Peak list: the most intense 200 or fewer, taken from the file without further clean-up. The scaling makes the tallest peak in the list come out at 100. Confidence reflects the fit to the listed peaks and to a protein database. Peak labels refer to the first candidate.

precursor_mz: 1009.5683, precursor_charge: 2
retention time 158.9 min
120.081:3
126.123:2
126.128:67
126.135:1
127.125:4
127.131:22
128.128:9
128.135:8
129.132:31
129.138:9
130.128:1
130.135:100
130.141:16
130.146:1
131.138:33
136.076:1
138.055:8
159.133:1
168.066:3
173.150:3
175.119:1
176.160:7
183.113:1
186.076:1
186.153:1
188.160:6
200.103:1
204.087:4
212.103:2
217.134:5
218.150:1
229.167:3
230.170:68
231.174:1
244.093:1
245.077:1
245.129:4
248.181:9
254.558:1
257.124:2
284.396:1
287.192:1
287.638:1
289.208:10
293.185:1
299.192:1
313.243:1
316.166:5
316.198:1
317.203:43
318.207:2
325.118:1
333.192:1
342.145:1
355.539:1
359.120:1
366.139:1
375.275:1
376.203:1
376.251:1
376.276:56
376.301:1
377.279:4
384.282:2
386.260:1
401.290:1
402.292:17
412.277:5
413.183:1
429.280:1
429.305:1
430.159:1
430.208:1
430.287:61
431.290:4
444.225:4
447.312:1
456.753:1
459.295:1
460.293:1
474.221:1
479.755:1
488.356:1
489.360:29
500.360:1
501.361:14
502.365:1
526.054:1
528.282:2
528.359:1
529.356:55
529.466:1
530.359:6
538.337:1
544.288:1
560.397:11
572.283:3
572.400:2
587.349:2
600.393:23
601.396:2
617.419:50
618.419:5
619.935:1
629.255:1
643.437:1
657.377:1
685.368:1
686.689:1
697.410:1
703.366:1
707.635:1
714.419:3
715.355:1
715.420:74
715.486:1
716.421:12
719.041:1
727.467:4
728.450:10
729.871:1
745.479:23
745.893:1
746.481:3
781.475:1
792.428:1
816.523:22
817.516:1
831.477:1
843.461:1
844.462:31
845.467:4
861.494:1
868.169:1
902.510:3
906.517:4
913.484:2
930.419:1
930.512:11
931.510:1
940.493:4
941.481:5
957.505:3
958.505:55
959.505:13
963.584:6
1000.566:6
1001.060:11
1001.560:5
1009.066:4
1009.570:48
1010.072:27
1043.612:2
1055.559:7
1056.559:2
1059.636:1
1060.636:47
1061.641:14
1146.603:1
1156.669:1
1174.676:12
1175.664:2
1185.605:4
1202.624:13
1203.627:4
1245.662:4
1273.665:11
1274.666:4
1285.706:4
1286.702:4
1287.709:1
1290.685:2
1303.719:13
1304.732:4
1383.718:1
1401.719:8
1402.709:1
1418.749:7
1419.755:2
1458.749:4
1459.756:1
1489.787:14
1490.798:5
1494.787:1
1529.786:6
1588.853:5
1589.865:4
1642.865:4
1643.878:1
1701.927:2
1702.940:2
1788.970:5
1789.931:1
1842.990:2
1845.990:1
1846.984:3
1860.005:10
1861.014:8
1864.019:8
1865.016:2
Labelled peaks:
m/z 376.276: y1
m/z 489.360: y2
m/z 560.397: y3
m/z 617.419: y4
m/z 745.479: y5
m/z 816.523: y6
m/z 963.584: y7
m/z 1060.636: y8
m/z 1174.676: y9
m/z 1303.719: y10
m/z 1418.749: y11
m/z 1489.787: y12
m/z 1588.853: y13
m/z 1701.927: y14
m/z 317.203: b1
m/z 430.287: b2
m/z 529.356: b3
m/z 600.393: b4
m/z 715.420: b5
m/z 844.462: b6
m/z 958.505: b7
m/z 1055.559: b8
m/z 1202.624: b9
m/z 1273.665: b10
m/z 1401.719: b11
m/z 1458.749: b12
m/z 1529.786: b13
m/z 1642.865: b14
m/z 728.450: y5-NH3
m/z 1043.612: y8-NH3
m/z 1285.706: y10-H2O
m/z 1286.702: y10-NH3
m/z 412.277: b2-H2O
m/z 697.410: b5-H2O
m/z 940.493: b7-H2O
m/z 941.481: b7-NH3
m/z 1185.605: b9-NH3
m/z 1383.718: b11-H2O
m/z 289.208: a1
m/z 402.292: a2
m/z 501.361: a3
m/z 572.400: a4
m/z 930.512: a7
m/z 1245.662: a10
m/z 1000.566: p-H2O^2
m/z 1001.060: p-NH3^2
m/z 1009.570: p^2
m/z 200.103: int(AQ)
m/z 212.103: int(NP)
m/z 217.134: int(PF-CO)
m/z 244.093: int(EN)
m/z 245.077: int(DE)
m/z 245.129: int(PF)
m/z 257.124: int(AQG)
m/z 316.166: int(PFA)
m/z 359.120: int(DEN)
m/z 430.159: int(ADEN)
m/z 430.208: int(NPFA)
m/z 444.225: int(PFAQ)
m/z 572.283: int(PFAQGA)
m/z 120.081: Imm-F
m/z 230.170: whole tag
m/z 126.123: tag reporter
m/z 126.128: tag reporter
m/z 126.135: tag reporter
m/z 127.125: tag reporter
m/z 127.131: tag reporter
m/z 128.128: tag reporter
m/z 128.135: tag reporter
m/z 129.132: tag reporter
m/z 129.138: tag reporter
m/z 130.128: tag reporter
m/z 130.135: tag reporter
m/z 130.141: tag reporter
m/z 130.146: tag reporter
m/z 131.138: tag reporter
m/z 231.174: whole tag iso1
m/z 318.207: b1 iso1
m/z 377.279: y1 iso1
m/z 431.290: b2 iso1
m/z 502.365: a3 iso1
m/z 530.359: b3 iso1
m/z 601.396: b4 iso1
m/z 618.419: y4 iso1
m/z 716.421: b5 iso1
m/z 746.481: y5 iso1
m/z 845.467: b6 iso1
m/z 931.510: a7 iso1
m/z 959.505: b7 iso1
m/z 1001.560: p-NH3^2 iso1
m/z 1010.072: p^2 iso1
m/z 1056.559: b8 iso1
m/z 1061.641: y8 iso1
m/z 1203.627: b9 iso1
m/z 1274.666: b10 iso1
m/z 1287.709: y10-NH3 iso1
m/z 1304.732: y10 iso1
m/z 1419.755: y11 iso1
m/z 1459.756: b12 iso1
m/z 1490.798: y12 iso1
m/z 1589.865: y13 iso1
m/z 1643.878: b14 iso1
m/z 1702.940: y14 iso1
Leading candidate: [TMT6plex]-SLVADENPFAQGALK[TMT6plex]
Estimated probability: 99%
Monoisotopic mass: 2017.1250 Da | Bonds covered: 14 of 14 | Protein match: Gelsolin (GSN, P06396) | Location: 313-327 | Organism: Homo sapiens | Neutral mass: 2017.122 Da | Cleavage: one end was not made by the enzyme | Residues whose order the peaks leave open: none

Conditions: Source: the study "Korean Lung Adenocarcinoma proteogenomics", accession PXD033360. The sample comes from Homo sapiens. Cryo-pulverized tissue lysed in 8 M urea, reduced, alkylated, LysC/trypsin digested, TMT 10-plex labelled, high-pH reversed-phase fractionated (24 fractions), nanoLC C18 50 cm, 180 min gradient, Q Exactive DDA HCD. Sample conditions: material: lung tissue; clinical group: never-smoker lung adenocarcinoma without EGFR or ALK alteration; extract: tryptic peptides, high-pH reversed-phase fraction, global proteome; fraction: 24. Digest: trypsin. Fragmentation was carried out by HCD, with Q Exactive as the instrument.